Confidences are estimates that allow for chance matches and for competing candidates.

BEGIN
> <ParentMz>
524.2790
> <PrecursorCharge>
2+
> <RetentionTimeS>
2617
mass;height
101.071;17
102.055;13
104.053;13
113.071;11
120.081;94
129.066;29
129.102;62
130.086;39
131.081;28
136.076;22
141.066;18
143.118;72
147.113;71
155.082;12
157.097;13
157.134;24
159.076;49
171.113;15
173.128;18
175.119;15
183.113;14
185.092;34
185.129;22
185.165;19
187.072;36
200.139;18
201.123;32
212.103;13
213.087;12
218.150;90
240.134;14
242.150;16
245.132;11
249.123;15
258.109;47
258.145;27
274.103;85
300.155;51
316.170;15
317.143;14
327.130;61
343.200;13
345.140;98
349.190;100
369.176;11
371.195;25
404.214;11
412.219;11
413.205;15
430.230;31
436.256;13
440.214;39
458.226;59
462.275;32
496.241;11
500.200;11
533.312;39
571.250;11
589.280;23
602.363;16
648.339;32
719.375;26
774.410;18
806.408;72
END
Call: AGISADALMAK
Match confidence: 0.99
Other candidates: none
PTMs: none
Matched intensity: 53%
Backbone bonds with an ion: 9 of 10
Neutral mass: 1046.543 Da
Residues whose order the peaks leave open: A1-G2
Peak assignments:
* 147.113 = y1
* 218.150 = y2
* 349.190 = y3
* 462.275 = y4
* 533.312 = y5
* 648.339 = y6
* 719.375 = y7
* 806.408 = y8
* 129.066 = b2
* 242.150 = b3
* 129.102 = y1-H2O
* 130.086 = y1-NH3
* 200.139 = y2-H2O
* 201.123 = y2-NH3
* 101.071 = a2
* 240.134 = GIS-H2O internal
* 258.109 = ADA internal
* 258.145 = GIS internal
* 274.103 = SAD internal
* 300.155 = DAL internal
* 316.170 = ALM internal
* 345.140 = SADA internal
* 371.195 = ADAL internal
* 104.053 = immonium M

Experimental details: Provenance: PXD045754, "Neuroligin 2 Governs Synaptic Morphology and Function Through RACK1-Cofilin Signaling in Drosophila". The sample was prepared from Drosophila melanogaster. Sample details: extract: affinity pull-down. Digestion enzyme: trypsin. Mass spectrometer: Q Exactive. Fragmentation method: HCD.